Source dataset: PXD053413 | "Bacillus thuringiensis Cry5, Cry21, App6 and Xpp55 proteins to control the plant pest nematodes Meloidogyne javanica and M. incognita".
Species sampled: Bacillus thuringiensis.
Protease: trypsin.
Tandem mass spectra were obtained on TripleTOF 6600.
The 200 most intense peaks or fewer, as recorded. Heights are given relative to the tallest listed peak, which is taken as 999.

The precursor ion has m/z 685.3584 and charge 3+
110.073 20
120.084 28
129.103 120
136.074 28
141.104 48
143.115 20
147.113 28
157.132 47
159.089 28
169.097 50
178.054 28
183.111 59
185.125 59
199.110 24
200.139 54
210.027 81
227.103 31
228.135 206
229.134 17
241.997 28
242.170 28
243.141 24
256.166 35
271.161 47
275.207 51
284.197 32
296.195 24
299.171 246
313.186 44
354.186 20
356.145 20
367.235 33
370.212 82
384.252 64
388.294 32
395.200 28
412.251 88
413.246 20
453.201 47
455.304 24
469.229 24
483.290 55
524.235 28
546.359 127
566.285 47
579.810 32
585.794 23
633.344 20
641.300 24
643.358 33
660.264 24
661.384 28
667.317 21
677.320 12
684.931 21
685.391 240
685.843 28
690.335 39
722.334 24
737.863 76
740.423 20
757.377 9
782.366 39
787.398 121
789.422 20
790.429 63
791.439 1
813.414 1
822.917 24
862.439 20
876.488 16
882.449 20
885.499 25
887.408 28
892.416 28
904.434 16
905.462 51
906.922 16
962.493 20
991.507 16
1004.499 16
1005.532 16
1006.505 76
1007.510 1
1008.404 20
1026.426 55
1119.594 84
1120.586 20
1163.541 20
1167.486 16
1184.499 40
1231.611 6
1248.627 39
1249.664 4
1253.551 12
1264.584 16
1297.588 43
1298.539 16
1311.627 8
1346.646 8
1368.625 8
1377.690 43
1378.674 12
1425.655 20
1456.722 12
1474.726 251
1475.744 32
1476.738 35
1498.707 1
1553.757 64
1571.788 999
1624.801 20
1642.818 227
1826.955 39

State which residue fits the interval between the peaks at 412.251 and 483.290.
Taking the difference yields 71.039, in agreement with alanine (A), residue mass 71.037.

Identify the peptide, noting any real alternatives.
1. GAVAIAPPEELTDEDGTLKK	near certain, 99%

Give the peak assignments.
129.103	y1-H2O
147.113	y1
169.097	AP internal
200.139	a3
227.103	PE internal
228.135	b3
256.166	AIA internal
275.207	y2
284.197	VAI internal
299.171	b4
356.145	PEE internal
388.294	y3
412.251	b5
453.201	PPEE internal
469.229	PEEL internal
483.290	b6
546.359	y5
566.285	PPEEL internal
661.384	y6
737.863	y13++
790.429	y7
791.439	y7 isotope
813.414	y15-NH3++
905.462	y8
1006.505	y9
1007.510	y9 isotope
1119.594	y10
1231.611	y11-NH3
1248.627	y11
1377.690	y12
1456.722	y13-H2O
1474.726	y13
1553.757	y14-H2O
1571.788	y14
1624.801	y15-H2O
1642.818	y15
1826.955	y17

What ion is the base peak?
m/z 1571.788 is y14: the last 14 residues (PPEELTDEDGTLKK), charge 1+.